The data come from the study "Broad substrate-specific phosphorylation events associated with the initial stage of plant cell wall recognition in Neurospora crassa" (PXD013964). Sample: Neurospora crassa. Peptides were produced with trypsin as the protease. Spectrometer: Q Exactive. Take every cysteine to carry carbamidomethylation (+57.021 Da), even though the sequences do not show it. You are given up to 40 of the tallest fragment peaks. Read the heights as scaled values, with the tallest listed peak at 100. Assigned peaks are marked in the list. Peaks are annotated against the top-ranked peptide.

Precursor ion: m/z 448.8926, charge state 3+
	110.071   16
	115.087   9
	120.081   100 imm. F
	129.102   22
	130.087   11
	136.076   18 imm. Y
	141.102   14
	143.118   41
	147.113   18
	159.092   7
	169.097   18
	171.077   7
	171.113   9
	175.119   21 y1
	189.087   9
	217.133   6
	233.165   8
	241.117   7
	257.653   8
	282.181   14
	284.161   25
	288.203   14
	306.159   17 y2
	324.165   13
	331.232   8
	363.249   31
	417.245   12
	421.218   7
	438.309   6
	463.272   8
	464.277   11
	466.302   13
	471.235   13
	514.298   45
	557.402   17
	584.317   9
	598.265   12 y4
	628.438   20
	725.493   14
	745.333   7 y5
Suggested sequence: TGLGSALFYEMR
Probability correct: 90%
Modifications: none; Elemental formula: C60H93N15O18S; Theoretical neutral mass: 1343.6544 Da; Source protein: 3-isopropylmalate dehydratase (leu-2, Q7RZ87); Residues: 576-587; Protein's organism: Neurospora crassa